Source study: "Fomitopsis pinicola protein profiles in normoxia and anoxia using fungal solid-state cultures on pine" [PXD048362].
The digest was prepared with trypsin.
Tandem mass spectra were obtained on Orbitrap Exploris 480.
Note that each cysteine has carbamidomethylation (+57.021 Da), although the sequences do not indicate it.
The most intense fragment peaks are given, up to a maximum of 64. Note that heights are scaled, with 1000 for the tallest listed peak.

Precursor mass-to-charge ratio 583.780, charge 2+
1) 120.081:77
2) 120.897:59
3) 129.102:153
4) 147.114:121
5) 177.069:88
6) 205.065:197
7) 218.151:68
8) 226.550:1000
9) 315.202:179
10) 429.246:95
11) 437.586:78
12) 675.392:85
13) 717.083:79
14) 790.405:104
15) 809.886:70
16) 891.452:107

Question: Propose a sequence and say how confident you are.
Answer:
#1 M[Oxidation]GATDFVNPAK | confident, 99%

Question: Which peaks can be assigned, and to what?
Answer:
ion	m/z
b2	205.065
y3	315.202
y1-H2O	129.102
y1	147.114
y8	891.452
y7	790.405
y4	429.246
a2	177.069
y6	675.392
immonium F	120.081
y2	218.151

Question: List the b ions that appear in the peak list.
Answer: b2.

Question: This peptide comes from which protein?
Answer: S-(hydroxymethyl)glutathione dehydrogenase (FOMPIDRAFT_1022702, S8EE42, Fomitopsis schrenkii), residues 236 to 246.